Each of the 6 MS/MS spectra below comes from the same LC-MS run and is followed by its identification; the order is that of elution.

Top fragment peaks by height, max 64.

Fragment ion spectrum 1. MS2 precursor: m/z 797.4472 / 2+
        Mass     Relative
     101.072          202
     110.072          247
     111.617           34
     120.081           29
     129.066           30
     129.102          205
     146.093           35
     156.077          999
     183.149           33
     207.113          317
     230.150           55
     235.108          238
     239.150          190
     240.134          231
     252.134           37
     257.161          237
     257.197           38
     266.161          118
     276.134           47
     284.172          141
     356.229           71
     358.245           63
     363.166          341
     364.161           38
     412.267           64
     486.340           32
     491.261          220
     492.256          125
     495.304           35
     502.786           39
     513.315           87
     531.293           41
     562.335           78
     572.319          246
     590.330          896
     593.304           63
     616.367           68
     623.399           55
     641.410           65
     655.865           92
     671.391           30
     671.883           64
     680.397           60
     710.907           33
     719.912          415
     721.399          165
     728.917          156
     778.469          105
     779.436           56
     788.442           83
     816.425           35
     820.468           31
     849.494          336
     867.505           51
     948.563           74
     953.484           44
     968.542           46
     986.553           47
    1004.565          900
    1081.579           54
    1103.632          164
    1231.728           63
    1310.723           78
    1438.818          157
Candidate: SFQKVPEHKTKKH
Reliability: 99%
Mods: none | Theoretical neutral mass: 1592.8787 Da | Precursor error: +0.7 ppm | Measured neutral mass: 1592.880 Da | Residues the ladder does not order: S1-F2, P6-E7
Annotated peaks: y_1 = 156.077, y_2 = 284.172, y_3 = 412.267, y_4 = 513.315, y_5 = 641.410, y_6 = 778.469, y_8 = 1004.565, y_8²⁺ = 502.786, y_9 = 1103.632, y_10 = 1231.728, y_10²⁺ = 616.367, y_11²⁺ = 680.397, b_2 = 235.108, b_3 = 363.166, b_4 = 491.261, b_5 = 590.330, b_7 = 816.425, b_8 = 953.484, b_9 = 1081.579, b_11 = 1310.723, b_11²⁺ = 655.865, b_12 = 1438.818, b_12²⁺ = 719.912, y_2-H2O = 266.161, y_4-H2O = 495.304, y_5-H2O = 623.399, y_8-H2O = 986.553, y_11-H2O²⁺ = 671.391, y_11-NH3²⁺ = 671.883, b_5-H2O = 572.319, b_12-H2O²⁺ = 710.907, a_2 = 207.113, a_5 = 562.335, p-H2O²⁺ = 788.442, int KT = 230.150, int QK = 257.161, int KK = 257.197, int FQ = 276.134, int QKV = 356.229, int KTK = 358.245, int PEH = 364.161, int KTKK = 486.340, int PEHK = 492.256, int PEHKT = 593.304, int PEHKTK = 721.399, imm Q = 101.072, imm H = 110.072, imm F = 120.081

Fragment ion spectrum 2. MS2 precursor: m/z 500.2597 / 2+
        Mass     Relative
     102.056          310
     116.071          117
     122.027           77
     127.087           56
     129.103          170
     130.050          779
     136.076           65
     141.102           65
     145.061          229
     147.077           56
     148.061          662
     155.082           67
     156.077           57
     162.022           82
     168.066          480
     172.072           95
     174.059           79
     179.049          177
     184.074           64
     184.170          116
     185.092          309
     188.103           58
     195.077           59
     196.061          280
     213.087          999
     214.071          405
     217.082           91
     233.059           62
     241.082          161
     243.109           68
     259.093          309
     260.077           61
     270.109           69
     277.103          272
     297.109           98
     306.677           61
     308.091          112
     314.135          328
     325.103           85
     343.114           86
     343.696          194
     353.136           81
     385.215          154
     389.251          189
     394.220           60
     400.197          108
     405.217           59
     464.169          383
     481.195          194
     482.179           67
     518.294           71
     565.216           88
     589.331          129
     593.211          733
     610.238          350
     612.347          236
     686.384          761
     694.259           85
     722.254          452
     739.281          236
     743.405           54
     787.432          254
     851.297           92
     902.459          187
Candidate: PDTPAELRT
Reliability: 99%
Mods: none | Theoretical neutral mass: 998.5033 Da | Precursor error: +1.6 ppm | Taxon: Mus musculus | Measured neutral mass: 998.505 Da | Residues the ladder does not order: L7-T9
Annotated peaks: y_3 = 389.251, y_4 = 518.294, y_5 = 589.331, y_6 = 686.384, y_6²⁺ = 343.696, y_7 = 787.432, y_7²⁺ = 394.220, y_8 = 902.459, b_2 = 213.087, b_3 = 314.135, y_1-H2O = 102.056, y_7-H2O²⁺ = 385.215, b_2-H2O = 195.077, a_2 = 185.092

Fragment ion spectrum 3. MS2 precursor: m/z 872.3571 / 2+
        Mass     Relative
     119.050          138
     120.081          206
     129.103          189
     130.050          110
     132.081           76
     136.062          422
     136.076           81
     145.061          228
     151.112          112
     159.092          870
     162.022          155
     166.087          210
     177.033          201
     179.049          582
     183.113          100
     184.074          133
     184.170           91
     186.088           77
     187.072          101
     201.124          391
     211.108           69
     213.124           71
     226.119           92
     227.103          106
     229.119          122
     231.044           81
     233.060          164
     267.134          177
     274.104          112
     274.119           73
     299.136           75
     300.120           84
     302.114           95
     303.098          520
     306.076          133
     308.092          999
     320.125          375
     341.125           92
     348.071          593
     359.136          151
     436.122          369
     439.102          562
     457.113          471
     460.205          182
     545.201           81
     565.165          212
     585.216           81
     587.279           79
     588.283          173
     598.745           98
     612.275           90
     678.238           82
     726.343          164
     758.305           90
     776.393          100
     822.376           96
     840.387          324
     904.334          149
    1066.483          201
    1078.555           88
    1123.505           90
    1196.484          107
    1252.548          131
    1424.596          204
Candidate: EVPREDNPEGEGDWD
Reliability: 99%
Mods: none | Theoretical neutral mass: 1742.7020 Da | Precursor error: -1.3 ppm | Taxon: Mus musculus | Measured neutral mass: 1742.700 Da | Residues the ladder does not order: E1-V2, P3-D6, P8-E9, G12-D13, W14-D15
Annotated peaks: y_2 = 320.125, y_6 = 678.238, y_8 = 904.334, y_13²⁺ = 758.305, b_2 = 229.119, b_6 = 726.343, b_7 = 840.387, b_9 = 1066.483, b_10 = 1123.505, b_11 = 1252.548, b_13 = 1424.596, y_2-H2O = 302.114, b_2-H2O = 211.108, b_7-H2O = 822.376, a_2 = 201.124, int GDW = 359.136, int PEGEGD = 585.216, int PREDN = 612.275, imm W = 159.092

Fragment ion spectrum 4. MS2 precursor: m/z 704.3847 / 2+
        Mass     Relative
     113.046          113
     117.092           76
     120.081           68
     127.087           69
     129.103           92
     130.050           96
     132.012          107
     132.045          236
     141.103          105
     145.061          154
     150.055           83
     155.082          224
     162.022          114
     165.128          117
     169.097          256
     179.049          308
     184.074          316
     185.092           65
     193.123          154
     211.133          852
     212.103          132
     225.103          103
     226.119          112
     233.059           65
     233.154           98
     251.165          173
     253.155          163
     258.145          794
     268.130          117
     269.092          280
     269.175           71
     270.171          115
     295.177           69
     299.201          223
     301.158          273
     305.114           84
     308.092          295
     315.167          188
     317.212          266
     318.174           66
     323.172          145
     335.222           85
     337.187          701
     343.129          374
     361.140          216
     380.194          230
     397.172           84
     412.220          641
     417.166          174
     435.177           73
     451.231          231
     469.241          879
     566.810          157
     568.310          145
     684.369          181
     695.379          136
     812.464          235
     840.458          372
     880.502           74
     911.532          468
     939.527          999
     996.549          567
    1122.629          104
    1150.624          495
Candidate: (ac)-AATELRGVVGPGPAA
Reliability: 99%
Mods: acetylation on the N-terminus | Theoretical neutral mass: 1406.7518 Da | Precursor error: +2.2 ppm | Taxon: Mus musculus | Measured neutral mass: 1406.755 Da | Residues the ladder does not order: A1-A2, E4-L5, G7-V8, P13-A15
Annotated peaks: y_3 = 258.145, y_4 = 315.167, y_5 = 412.220, y_6 = 469.241, y_7 = 568.310, y_10 = 880.502, y_12 = 1122.629, b_2 = 185.092, b_6 = 684.369, b_8 = 840.458, b_9 = 939.527, b_10 = 996.549, b_12 = 1150.624, b_3-H2O = 268.130, b_4-H2O = 397.172, b_12-H2O²⁺ = 566.810, a_8 = 812.464, a_9 = 911.532, p-H2O²⁺ = 695.379, int GPG = 212.103, int GPA = 226.119, int PGPA = 323.172

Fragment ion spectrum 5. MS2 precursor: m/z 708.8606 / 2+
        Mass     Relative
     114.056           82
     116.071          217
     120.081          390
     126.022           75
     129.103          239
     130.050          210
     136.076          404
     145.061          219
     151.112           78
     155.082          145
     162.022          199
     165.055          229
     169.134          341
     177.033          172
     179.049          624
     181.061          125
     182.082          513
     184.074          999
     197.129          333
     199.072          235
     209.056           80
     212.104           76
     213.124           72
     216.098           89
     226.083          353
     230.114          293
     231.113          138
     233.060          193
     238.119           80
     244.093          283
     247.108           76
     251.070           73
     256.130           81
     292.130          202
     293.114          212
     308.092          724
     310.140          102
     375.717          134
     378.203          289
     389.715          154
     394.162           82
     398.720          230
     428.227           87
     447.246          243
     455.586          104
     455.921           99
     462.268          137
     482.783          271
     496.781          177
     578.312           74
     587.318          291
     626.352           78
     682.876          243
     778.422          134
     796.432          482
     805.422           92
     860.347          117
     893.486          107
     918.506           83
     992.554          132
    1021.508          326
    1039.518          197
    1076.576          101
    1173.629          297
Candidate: ENPGTIRVGDPVY
Reliability: 99%
Mods: none | Theoretical neutral mass: 1415.7045 Da | Precursor error: +1.5 ppm | Taxon: Mus musculus | Measured neutral mass: 1415.707 Da | Residues the ladder does not order: E1-N2, G4-T5, R7-D10, P11-V12
Annotated peaks: y_1 = 182.082, y_3 = 378.203, y_7 = 805.422, y_8 = 918.506, y_10 = 1076.576, y_11 = 1173.629, y_11²⁺ = 587.318, b_2 = 244.093, b_10 = 1039.518, y_11-H2O²⁺ = 578.312, b_2-H2O = 226.083, b_10-H2O = 1021.508, a_2 = 216.098, int PGT-H2O = 238.119, int PGT = 256.130, int RVGD = 428.227, imm Y = 136.076

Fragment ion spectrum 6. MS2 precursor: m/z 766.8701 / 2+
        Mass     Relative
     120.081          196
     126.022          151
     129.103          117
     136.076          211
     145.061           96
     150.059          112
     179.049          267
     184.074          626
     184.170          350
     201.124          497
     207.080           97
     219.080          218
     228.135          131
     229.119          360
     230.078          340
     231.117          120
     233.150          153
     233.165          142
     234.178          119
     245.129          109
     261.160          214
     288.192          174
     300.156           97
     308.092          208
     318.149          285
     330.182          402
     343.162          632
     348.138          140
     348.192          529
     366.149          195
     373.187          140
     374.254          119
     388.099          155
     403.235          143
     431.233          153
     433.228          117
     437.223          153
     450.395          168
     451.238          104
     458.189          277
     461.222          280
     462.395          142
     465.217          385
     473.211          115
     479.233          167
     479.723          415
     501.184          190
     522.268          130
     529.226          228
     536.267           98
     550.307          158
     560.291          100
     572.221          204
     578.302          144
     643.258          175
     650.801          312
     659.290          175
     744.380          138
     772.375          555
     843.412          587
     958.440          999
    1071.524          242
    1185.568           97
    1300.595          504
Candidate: SGGRDWLADINDIT
Reliability: 99%
Mods: none | Theoretical neutral mass: 1531.7267 Da | Precursor error: -0.7 ppm | Taxon: Mus musculus | Measured neutral mass: 1531.726 Da | Residues the ladder does not order: S1-G2, G3-D5, I13-T14
Annotated peaks: y_2 = 233.150, b_2 = 145.061, b_5 = 473.211, b_6 = 659.290, b_7 = 772.375, b_8 = 843.412, b_9 = 958.440, b_9²⁺ = 479.723, b_10 = 1071.524, b_10²⁺ = 536.267, b_11 = 1185.568, b_12 = 1300.595, b_12²⁺ = 650.801, b_3-H2O = 184.074, a_7 = 744.380, int LAD = 300.156, int DIN = 343.162, int DIND = 458.189

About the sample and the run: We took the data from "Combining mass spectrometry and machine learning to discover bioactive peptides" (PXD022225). The sample was prepared from Mus musculus. Experimental condition: material: liver; strain: C57BL/KS; genotype: Lepr db/+; health: lean control; time: age 15 weeks. No protease was added before measurement. The fragments were produced by HCD.